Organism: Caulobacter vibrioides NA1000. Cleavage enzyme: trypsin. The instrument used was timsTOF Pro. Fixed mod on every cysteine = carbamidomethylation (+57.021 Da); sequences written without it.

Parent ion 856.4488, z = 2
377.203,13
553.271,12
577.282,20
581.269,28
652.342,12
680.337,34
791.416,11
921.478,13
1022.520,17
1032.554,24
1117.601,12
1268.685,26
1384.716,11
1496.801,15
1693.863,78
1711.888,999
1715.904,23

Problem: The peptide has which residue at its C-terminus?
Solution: Lysine, symbol K.

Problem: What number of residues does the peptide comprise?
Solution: 15 residues.

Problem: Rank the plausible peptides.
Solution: NTIDHVQITIAETEK - 99%

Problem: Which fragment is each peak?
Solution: prec at 1711.888, b6 at 680.337, b5 at 581.269, y11 at 1268.685, y9 at 1032.554, y5 at 577.282, b9 at 1022.520, y13 at 1496.801, y3 at 377.203, b8 at 921.478, b10-18 at 1117.601, a6 at 652.342, a5 at 553.271, y7 at 791.416

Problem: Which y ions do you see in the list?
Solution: y3, y5, y7, y9, y11 and y13.

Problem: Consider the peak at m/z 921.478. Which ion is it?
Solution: m/z 921.478: b8, the first 8 residues (NTIDHVQI), charge 1+.

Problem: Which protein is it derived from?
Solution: Glucose-6-phosphate 1-dehydrogenase (zwf, A0A0H3C940), residues 204 to 218.

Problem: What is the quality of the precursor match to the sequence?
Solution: Calculated m/z 856.4467 implies an error of +2.5 ppm.